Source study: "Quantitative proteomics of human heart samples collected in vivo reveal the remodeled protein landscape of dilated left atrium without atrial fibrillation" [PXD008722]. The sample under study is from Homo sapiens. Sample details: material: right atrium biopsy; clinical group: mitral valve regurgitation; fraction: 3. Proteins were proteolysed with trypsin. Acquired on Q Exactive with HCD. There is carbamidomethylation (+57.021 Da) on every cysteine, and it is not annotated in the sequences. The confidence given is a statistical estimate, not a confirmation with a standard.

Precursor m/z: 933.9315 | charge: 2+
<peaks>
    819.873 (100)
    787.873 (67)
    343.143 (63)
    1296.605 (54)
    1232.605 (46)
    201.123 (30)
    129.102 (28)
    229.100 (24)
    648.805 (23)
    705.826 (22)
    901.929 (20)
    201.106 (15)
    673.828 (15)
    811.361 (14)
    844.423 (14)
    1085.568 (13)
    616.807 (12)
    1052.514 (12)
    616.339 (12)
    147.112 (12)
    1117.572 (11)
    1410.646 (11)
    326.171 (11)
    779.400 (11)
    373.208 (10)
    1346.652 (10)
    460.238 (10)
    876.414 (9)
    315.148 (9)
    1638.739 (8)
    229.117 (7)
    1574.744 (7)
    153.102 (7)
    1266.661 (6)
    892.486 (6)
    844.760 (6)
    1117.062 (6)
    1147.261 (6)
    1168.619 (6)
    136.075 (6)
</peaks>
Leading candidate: DIPMNPM[Oxidation]CIYRSPEK, 99%
Modifications: oxidation on M7
Chemical formula: C79H127N21O25S3
Explained intensity: 89%
Backbone bonds with an ion: 12 of 14
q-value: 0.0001
From protein: Antithrombin-III (SERPINC1, P01008)
Residues: 46-60
Precursor neutral mass: 1865.848 Da
Fragment assignments: 129.102 [y1-H2O], 136.075 [imm. Y], 147.112 [y1], 201.106 [internal PM-CO], 201.123 [a2], 229.100 [internal PM], 229.117 [b2], 326.171 [b3], 343.143 [internal PMN], 373.208 [y3], 460.238 [y4], 616.339 [y5], 616.807 [y10-CH4SO++], 648.805 [y10++], 673.828 [y11-CH4SO++], 705.826 [y11++], 779.400 [y6], 787.873 [y13-CH4SO++], 811.361 [y13-NH3++], 819.873 [y13++], 876.414 [y14++], 892.486 [y7], 901.929 [prec-CH4SO++], 1052.514 [y8], 1232.605 [y10-CH4SO], 1296.605 [y10], 1346.652 [y11-CH4SO], 1410.646 [y11], 1574.744 [y13-CH4SO], 1638.739 [y13]